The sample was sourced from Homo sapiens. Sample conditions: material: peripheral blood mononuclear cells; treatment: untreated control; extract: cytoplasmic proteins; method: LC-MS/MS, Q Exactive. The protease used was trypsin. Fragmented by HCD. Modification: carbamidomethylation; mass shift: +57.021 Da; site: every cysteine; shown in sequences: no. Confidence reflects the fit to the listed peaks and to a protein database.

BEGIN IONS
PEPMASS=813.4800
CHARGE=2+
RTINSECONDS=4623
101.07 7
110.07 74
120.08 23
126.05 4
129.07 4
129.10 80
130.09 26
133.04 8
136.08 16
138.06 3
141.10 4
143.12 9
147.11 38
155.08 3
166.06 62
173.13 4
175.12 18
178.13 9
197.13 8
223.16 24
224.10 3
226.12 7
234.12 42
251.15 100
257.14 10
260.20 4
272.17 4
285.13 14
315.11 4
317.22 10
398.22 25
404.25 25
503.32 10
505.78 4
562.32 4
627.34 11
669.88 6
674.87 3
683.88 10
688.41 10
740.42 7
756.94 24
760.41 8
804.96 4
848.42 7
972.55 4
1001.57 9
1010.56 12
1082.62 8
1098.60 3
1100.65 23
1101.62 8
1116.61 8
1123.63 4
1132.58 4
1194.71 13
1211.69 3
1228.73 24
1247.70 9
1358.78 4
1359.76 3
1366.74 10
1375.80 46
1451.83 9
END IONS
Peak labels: 147.11 y1 +K; 260.20 y2 +L; 317.22 y3 +G; 404.25 y4 +S; 503.32 y5 +V; 1001.57 y9; 1100.65 y10 +V; 1228.73 y11 +K; 1375.80 y12 +F; 688.41 y12++; 756.94 y13++ +H; 251.15 b2 +IH; 398.22 b3 +F; 1010.56 b8; 505.78 b8++; 1123.63 b9 +I; 562.32 b9++; 1366.74 b12 +VSG; 683.88 b12++; 740.42 b13++ +L; 129.10 y1-H2O; 130.09 y1-NH3; 1082.62 y10-H2O; 1211.69 y11-NH3; 1358.78 y12-NH3; 674.87 b12-H2O++; 223.16 a2; 804.96 prec-NH3++; 257.14 internal HF-CO; 285.13 internal HF; 110.07 immonium H; 120.08 immonium F
Proposed peptide: IHFKVNRDIVSGLK (firm)
PTMs: none | Chemical formula: C74H124N22O19 | Organism: Homo sapiens | Measured neutral mass: 1624.945 Da